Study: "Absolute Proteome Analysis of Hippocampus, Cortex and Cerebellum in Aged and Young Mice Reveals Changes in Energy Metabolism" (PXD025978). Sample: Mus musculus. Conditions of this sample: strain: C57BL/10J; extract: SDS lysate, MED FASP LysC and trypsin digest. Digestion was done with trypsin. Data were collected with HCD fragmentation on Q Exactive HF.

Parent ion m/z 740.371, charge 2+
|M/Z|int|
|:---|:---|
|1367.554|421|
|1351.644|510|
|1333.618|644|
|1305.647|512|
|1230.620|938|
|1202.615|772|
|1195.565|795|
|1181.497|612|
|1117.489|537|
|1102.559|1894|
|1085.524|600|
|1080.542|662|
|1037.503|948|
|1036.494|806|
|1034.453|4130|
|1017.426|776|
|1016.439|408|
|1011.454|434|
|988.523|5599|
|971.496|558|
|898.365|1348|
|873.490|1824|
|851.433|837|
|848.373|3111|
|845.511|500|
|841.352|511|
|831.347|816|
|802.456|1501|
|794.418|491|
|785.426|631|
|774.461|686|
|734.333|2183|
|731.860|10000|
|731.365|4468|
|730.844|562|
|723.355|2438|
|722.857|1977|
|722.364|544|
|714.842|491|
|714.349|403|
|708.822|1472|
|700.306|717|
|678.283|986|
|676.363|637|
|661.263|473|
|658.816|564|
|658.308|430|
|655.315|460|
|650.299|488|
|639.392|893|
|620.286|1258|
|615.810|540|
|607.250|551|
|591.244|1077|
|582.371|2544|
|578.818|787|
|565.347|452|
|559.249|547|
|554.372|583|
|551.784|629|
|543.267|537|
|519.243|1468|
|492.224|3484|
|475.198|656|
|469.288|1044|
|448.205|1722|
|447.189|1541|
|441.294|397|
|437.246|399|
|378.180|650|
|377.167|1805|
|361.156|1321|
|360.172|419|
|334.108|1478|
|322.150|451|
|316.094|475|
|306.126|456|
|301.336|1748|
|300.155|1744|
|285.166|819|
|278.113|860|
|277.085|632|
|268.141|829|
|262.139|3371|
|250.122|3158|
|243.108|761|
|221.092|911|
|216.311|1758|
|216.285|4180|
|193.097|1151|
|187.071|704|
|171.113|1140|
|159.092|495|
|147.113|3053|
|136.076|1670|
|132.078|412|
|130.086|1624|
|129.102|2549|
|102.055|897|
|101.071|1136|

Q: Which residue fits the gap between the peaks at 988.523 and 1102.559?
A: Gap 114.036: asparagine (N), residue mass 114.043.

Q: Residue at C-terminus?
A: K, that is, lysine.

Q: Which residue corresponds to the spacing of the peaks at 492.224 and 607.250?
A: The step is 115.026; aspartate (D) has residue mass 115.027 and matches it.

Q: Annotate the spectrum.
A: 147.113: y1, 250.122: y2, 378.180: y3, 492.224: y4, 607.250: y5, 678.283: y6, 841.352: y7, 898.365: y8, 1011.454: y9, 1195.565: y11, 285.166: b2, 469.288: b4, 582.371: b5, 639.392: b6, 802.456: b7, 873.490: b8, 437.246: b8 2+, 988.523: b9, 1102.559: b10, 551.784: b10 2+, 1230.620: b11, 615.810: b11 2+, 1333.618: b12, 129.102: y1-H2O, 130.086: y1-NH3, 360.172: y3-H2O, 361.156: y3-NH3, 475.198: y4-NH3, 661.263: y6-NH3, 268.141: b2-NH3, 565.347: b5-NH3, 785.426: b7-NH3, 971.496: b9-NH3, 1085.524: b10-NH3, 543.267: b10-NH3 2+, 658.308: b12-H2O 2+, 101.071: a1, 441.294: a4, 554.372: a5, 774.461: a7, 731.365: parent-H2O 2+, 731.860: parent-NH3 2+, 187.071: int(AD), 193.097: int(GY-CO), 221.092: int(GY), 243.108: int(NQ), 136.076: imm(Y), 658.816: b12-H2O 2+ iso1

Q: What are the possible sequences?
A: QRALLGYADNQCK [99%]
Likely co-fragmented peptide: LGEM(ox)WNNTAADDK, 2+, precursor 740.82. Ions: 171.113: b2, 262.139: y2, 300.155: b3, 377.167: y3, 447.189: b4, 448.205: y4, 519.243: y5, 620.286: y6, 734.333: y7, 848.373: y8, 1034.453: y9, 1367.554: y12